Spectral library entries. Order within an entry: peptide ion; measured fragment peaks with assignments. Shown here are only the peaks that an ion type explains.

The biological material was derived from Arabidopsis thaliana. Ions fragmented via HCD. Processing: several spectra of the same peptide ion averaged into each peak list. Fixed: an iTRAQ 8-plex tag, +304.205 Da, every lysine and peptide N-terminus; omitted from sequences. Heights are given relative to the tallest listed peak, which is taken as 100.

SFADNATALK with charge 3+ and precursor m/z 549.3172
1) 839.409 | 27 b5
2) 725.371 | 56 b4
3) 610.342 | 24 b3
4) 564.397 | 22 y2
5) 539.307 | 34 b2
6) 521.294 | 16 b2-H2O
7) 511.307 | 15 a2
8) 451.311 | 100 y1
9) 392.239 | 28 b1
10) 305.209 | 16 cleaved tag
Probability: 99%

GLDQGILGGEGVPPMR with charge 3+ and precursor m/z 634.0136
1) 899.431 | 24 y9
2) 775.423 | 100 b5
3) 656.350 | 24 y6
4) 590.342 | 52 b3
5) 500.266 | 84 y4
6) 483.236 | 56 y4-NH3
7) 447.321 | 18 a2
8) 403.211 | 26 y3
9) 386.185 | 26 y3-NH3
10) 362.230 | 40 b1
11) 244.094 | 16 int DQ
12) 175.118 | 51 y1
Probability: 99%